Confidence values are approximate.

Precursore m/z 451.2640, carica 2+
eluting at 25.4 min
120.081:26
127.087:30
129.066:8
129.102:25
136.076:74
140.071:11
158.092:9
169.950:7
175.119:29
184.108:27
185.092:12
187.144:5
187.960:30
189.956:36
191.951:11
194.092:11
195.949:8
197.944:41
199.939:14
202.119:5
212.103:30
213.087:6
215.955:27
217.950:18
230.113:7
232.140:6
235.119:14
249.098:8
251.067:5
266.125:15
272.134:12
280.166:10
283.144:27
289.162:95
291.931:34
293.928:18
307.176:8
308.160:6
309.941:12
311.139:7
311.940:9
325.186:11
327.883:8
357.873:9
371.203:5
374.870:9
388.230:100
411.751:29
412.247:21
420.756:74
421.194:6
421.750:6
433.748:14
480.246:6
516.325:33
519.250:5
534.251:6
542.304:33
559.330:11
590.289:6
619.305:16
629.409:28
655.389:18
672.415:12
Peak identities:
ion	m/z
y1	175.119
y2	232.140
y3	289.162
y4	388.230
y5	559.330
y5(2+)	280.166
y6	672.415
b2	230.113
y1-NH3	158.092
y3-NH3	272.134
y4-NH3	371.203
y5-NH3	542.304
y6-NH3	655.389
b2-H2O	212.103
b2-NH3	213.087
b3-H2O	325.186
a2	202.119
Candidates, best first:
1. QTLK[+43.0058]VGGR - 0.90
Mods: carbamylation on K4 | Elemental formula: C37H68N14O12 | Monoisotopic mass: 900.5141 Da | Precursor mass error: -0.7 ppm | Share of listed intensity explained: 32% | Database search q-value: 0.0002 | Precursor neutral mass: 900.513 Da

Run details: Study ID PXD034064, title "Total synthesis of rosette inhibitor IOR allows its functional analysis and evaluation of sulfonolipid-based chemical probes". Proteins were digested with trypsin.